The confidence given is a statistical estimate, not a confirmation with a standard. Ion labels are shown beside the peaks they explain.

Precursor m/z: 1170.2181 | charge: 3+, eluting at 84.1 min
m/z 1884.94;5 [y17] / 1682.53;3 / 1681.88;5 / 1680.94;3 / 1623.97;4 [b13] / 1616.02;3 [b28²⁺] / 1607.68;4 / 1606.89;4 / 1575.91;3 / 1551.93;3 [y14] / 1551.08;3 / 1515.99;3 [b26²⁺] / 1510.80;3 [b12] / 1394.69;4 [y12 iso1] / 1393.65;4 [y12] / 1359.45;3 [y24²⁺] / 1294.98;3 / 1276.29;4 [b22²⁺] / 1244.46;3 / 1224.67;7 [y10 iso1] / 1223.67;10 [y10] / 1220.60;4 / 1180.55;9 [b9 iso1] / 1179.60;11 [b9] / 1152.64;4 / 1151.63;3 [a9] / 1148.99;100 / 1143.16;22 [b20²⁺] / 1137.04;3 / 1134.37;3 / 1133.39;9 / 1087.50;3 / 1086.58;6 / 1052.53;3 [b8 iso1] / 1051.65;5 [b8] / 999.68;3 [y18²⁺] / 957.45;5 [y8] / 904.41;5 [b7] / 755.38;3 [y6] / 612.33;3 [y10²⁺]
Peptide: FRC[Carbamidomethyl]PETLFQPSFIGM[Oxidation]ESAGIHETTYNSIMK selected as M+1 (confidence 90%)
Elemental formula: C155H235N39O48S3
Calculated mass: 3506.6309 Da
Explained intensity: 43%
Cleavages seen: 13 of 29

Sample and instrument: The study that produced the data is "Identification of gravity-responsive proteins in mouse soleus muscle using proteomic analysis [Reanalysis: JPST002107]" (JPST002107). Sampled organism(s): Mus musculus. For digestion, trypsin was used. MS2 spectra: CID, acquired on LTQ Orbitrap Elite. Fragments were measured at unit resolution, so match them within 0.5 m/z.